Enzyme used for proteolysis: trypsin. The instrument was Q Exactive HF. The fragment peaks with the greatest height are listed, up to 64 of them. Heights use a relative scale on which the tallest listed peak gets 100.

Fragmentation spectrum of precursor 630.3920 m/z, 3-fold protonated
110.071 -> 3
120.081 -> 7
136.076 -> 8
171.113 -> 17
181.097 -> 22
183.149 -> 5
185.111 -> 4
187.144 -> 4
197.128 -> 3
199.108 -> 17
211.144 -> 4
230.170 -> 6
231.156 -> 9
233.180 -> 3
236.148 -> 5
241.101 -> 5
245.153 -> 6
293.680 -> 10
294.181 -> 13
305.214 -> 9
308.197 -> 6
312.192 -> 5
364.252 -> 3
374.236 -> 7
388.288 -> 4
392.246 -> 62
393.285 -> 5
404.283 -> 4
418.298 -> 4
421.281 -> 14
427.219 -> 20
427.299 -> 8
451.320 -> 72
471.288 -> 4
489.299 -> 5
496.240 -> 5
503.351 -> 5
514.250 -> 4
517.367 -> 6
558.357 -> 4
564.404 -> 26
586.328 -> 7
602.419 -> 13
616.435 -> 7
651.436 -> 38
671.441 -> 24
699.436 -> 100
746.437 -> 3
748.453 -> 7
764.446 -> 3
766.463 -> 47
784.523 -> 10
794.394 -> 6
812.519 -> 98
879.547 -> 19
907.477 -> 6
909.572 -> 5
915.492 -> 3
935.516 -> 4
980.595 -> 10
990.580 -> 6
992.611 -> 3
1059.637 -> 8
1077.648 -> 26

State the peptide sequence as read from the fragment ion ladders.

With a charge of 3+, the precursor at m/z 630.3920 amounts to 1888.154 Da as a neutral molecule.

The y ladder begins at 19.018 (water plus a proton) and is read from the C-terminus:
y1 451.320: +432.302 = K(+304.21)
y2 564.404: +113.084 = L/I
y3 651.436: +87.032 = S
y4 766.463: +115.027 = D
y5 879.547: +113.084 = L/I
y6 980.595: +101.048 = T
y7 1077.648: +97.053 = P
From the final y ion to the whole peptide (MH+): 811.51 = an unread stretch

Reading from the N-terminal end, the b series starts at a proton (1.007):
b1 392.246: +391.239 = S with the terminal +304.21
b2 489.299: +97.053 = P
b4 699.436: +210.137 = a mass that would fit L/I + P
b5 812.519: +113.083 = L/I
b6 909.572: +97.053 = P

Combined: [TMTpro]-SP[gap 210.137]LPTLDSLK[TMTpro]. These steps give only the mass of each gap. Any L could be I.

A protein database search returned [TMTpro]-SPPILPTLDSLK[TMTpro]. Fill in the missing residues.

Gap 210.137 -> PI (210.137)
The whole peptide comes to 1888.153 Da, against 1888.154 measured.

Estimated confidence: 99%
Peak annotations:
  699.436 b4
  812.519 b5
  451.320 y1
  392.246 b1
  766.463 y4
  651.436 y3
  1077.648 y7
  564.404 y2
  671.441 a4
  181.097 PT-H2O internal
  427.219 PTLD internal
  879.547 y5
  199.108 PT internal
  171.113 PT-CO internal
  421.281 PPIL internal
  294.181 LPT-H2O internal
  980.595 y6
  784.523 a5
  305.214 tag ion
  1059.637 y7-H2O
  748.453 y4-H2O
  308.197 PPI internal
  489.299 b2
  183.149 PI-CO internal
  312.192 LPT internal
  909.572 b6
  514.250 PTLDS internal
  211.144 PI internal
  471.288 b2-H2O
  558.357 a3
  364.252 a1
  992.611 b7-H2O